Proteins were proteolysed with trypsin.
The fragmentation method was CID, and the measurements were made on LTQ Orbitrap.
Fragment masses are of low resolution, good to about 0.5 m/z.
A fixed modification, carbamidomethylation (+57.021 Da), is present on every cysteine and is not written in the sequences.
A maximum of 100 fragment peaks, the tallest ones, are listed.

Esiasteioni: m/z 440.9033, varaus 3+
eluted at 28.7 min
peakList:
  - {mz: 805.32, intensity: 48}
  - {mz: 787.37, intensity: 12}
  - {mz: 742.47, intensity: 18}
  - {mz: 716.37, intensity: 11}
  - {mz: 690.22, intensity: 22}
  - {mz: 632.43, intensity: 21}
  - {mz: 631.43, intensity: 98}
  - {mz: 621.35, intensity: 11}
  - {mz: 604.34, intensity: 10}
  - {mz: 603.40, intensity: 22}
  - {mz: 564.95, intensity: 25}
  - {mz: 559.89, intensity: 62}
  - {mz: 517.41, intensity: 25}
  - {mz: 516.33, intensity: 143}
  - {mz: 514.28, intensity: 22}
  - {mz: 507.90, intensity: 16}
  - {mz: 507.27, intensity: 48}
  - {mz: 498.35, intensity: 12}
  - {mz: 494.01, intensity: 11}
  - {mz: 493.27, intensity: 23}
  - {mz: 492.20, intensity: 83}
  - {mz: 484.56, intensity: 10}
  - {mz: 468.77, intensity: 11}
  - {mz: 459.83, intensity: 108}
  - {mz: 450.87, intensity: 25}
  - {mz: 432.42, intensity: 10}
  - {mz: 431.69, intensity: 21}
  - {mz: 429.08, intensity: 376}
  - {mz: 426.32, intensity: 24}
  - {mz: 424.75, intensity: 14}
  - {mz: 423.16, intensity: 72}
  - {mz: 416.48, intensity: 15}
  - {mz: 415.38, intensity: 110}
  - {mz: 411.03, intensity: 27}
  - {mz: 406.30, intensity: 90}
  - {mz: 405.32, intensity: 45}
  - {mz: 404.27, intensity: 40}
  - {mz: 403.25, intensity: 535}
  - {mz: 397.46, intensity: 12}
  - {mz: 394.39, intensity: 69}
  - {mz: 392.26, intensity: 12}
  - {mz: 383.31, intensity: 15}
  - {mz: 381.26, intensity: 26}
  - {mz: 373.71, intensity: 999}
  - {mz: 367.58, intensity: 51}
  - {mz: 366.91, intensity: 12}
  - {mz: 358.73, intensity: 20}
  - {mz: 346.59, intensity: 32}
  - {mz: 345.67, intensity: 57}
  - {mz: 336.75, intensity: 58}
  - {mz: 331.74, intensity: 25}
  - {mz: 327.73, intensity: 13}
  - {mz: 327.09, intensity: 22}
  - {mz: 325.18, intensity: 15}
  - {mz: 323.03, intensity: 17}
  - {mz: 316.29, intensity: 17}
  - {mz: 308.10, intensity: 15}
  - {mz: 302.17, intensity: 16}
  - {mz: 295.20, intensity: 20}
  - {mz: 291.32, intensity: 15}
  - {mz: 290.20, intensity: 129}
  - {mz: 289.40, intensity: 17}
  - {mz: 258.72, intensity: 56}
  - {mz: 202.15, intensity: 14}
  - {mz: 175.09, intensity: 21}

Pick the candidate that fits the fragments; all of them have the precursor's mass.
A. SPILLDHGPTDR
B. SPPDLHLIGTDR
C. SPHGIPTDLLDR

C, that is, SPHGIPTDLLDR.

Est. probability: 99%
What each peak is:
* 175.09 = y(1)
* 290.20 = y(2)
* 403.25 = y(3)
* 516.33 = y(4)
* 631.43 = y(5)
* 415.38 = y(7)(2+)
* 492.20 = b(5)
* 295.20 = b(6)(2+)
* 345.67 = b(7)(2+)
* 805.32 = b(8)
* 459.83 = b(9)(2+)
* 373.71 = y(10)-18(3+)
* 404.27 = y(3) M+1
* 493.27 = b(5) M+1
* 517.41 = y(4) M+1
* 632.43 = y(5) M+1